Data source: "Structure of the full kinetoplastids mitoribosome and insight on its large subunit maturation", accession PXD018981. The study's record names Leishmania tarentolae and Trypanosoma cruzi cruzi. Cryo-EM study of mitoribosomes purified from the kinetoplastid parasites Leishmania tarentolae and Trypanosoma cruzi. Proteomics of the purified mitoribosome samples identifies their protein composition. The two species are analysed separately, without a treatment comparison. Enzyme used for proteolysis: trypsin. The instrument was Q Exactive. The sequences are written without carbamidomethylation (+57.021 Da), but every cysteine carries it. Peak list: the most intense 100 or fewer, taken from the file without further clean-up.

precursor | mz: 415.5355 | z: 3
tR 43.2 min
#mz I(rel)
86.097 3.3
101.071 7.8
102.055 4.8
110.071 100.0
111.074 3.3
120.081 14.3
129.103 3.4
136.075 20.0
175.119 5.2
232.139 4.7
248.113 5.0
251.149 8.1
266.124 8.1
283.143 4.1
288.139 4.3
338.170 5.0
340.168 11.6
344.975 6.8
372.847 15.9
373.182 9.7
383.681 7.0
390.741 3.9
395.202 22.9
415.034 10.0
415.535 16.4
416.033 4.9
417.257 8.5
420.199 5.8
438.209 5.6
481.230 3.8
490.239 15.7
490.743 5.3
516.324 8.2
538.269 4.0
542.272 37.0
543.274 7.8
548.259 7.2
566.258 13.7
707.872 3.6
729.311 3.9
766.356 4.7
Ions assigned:
* 175.119 = y1
* 232.139 = y2
* 395.202 = y3
* 542.272 = y4
* 340.168 = y5++
* 766.356 = y6
* 383.681 = y6++
* 490.239 = y9++
* 372.847 = y10+++
* 266.124 = b3
* 566.258 = b7
* 481.230 = y9-H2O++
* 248.113 = b3-H2O
* 548.259 = b7-H2O
* 101.071 = a2
* 538.269 = a7
* 415.535 = p+++
* 110.071 = imm H
* 120.081 = imm F
* 136.075 = imm Y
* 111.074 = imm H M+1
* 373.182 = y10+++ M+1
* 490.743 = y9++ M+1
* 543.274 = y4 M+1
Peptide: GAHGGVSHFYGR 99%
Modifications: none
Precursor mass error: +0.0 ppm
Intensity explained: 79%
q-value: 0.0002